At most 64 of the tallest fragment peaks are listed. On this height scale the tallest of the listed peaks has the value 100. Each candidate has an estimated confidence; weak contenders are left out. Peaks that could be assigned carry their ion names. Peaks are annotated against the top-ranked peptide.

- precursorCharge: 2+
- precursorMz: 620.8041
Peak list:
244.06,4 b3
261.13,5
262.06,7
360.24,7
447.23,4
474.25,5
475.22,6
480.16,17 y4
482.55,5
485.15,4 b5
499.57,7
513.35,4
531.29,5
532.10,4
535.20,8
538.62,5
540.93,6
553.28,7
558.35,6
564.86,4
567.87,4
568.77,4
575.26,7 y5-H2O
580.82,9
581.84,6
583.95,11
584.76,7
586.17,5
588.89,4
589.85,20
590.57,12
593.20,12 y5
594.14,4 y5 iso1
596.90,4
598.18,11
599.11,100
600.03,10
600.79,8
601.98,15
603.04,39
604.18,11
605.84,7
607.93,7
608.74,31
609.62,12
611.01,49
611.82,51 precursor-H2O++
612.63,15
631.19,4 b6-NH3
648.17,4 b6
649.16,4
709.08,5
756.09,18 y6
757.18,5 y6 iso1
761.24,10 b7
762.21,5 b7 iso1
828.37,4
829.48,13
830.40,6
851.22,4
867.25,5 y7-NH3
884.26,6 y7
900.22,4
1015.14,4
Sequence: AGDLQYIGM[Oxidation]TR (prob. 0.99)
Elemental formula: C52H85N15O18S | Theoretical neutral mass: 1239.5918 Da | Error: +1.5 ppm | Bond coverage: 5 of 10 | From protein: Glutaredoxin domain-containing protein (KP509_17G082900, A0A8T2SXE7) | Protein's organism: Ceratopteris richardii

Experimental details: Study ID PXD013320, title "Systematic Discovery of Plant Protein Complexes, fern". Species of origin: Ceratopteris richardii. Protease: trypsin. Acquisition instrument: Orbitrap Fusion. The fragment scans are low resolution (about ±0.5 m/z).